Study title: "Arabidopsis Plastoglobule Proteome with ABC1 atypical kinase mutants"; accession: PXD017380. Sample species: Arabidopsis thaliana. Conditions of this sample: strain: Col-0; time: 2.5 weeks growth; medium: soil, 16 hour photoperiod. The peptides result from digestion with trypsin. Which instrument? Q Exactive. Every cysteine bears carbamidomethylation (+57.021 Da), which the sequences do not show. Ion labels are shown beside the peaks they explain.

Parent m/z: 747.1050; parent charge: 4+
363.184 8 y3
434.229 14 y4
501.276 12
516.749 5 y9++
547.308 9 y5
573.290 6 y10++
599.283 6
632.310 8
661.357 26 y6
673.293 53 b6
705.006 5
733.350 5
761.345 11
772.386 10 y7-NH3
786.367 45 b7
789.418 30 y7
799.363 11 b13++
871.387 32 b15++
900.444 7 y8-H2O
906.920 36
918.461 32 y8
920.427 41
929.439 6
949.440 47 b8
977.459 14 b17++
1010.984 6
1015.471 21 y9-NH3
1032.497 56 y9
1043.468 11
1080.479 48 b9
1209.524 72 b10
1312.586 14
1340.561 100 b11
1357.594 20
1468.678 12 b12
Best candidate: TREGNDLYMEMKESGVINEQNLAESK
Probability correct: 50%
Could also be: TREGNDLYMEMKESGVINEQNIAESK [50%]
Observed mass: 2984.391 Da